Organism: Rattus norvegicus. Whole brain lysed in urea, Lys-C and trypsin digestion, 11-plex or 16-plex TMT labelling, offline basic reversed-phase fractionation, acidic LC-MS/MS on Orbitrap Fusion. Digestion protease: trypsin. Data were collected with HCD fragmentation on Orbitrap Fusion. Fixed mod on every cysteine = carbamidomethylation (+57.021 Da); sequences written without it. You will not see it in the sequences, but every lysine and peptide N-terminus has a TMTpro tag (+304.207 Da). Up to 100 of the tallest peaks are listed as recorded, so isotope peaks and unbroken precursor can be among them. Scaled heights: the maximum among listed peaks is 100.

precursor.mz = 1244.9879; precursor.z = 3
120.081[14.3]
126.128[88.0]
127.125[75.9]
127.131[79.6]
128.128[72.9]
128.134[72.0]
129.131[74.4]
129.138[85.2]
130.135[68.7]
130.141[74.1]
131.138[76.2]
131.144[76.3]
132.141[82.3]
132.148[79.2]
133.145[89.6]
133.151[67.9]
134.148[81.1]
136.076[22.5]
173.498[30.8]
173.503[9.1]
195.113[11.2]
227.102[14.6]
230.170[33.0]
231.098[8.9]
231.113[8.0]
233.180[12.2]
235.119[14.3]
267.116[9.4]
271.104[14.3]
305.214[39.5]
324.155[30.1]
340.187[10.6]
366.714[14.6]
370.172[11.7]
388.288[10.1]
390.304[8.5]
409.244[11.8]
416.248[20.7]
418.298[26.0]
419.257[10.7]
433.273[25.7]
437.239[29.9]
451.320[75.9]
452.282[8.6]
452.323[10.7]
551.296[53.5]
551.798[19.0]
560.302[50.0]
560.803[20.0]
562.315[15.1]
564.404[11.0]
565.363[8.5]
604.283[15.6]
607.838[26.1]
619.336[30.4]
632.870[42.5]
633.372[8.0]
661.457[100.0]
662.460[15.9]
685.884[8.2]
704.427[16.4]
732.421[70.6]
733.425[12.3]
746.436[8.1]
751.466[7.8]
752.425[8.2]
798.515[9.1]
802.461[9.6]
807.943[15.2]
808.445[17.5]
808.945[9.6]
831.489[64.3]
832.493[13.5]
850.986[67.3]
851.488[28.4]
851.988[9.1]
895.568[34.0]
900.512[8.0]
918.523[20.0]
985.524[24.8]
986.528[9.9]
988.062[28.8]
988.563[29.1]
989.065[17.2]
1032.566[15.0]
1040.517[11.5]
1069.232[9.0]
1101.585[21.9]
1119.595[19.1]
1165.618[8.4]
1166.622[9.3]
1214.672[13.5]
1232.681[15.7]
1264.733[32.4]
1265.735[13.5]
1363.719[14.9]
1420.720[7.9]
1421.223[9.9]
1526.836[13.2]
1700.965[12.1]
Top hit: QEGIVSNSIMYFTEEPPELPANSPHPLK (99%)
PTMs: only the fixed ones
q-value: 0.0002
Taxon: Rattus norvegicus
Interpreted peaks: 120.081 imm(F), 126.128 tag reporter, 127.125 tag reporter, 127.131 tag reporter, 128.128 tag reporter, 128.134 tag reporter, 129.131 tag reporter, 129.138 tag reporter, 130.135 tag reporter, 130.141 tag reporter, 131.138 tag reporter, 131.144 tag reporter, 132.141 tag reporter, 132.148 tag reporter, 133.145 tag reporter, 133.151 tag reporter, 134.148 tag reporter, 136.076 imm(Y), 195.113 internal-PP, 227.102 internal-EP, 231.098 internal-TE, 235.119 internal-PH, 305.214 whole tag, 324.155 internal-EPP, 340.187 internal-PEL, 370.172 internal-PANS, 433.273 b1, 437.239 internal-PPEL, 451.320 y1, 452.323 y1 isotope, 562.315 b2, 564.404 y2, 604.283 internal-PANSPH, 619.336 b3, 632.870 y9++, 633.372 y9++ isotope, 661.457 y3, 662.460 y3 isotope, 704.427 a4, 732.421 b4, 733.425 b4 isotope, 798.515 y4, 802.461 y12++, 831.489 b5, 832.493 b5 isotope, 850.986 y13++, 851.488 y13++ isotope, 851.988 y13++ 2nd isotope, 895.568 y5, 900.512 b6-H2O, 918.523 b6, 1032.566 b7, 1101.585 b8-H2O, 1119.595 b8, 1214.672 b9-H2O, 1232.681 b9, 1264.733 y9, 1265.735 y9 isotope, 1363.719 b10, 1700.965 y13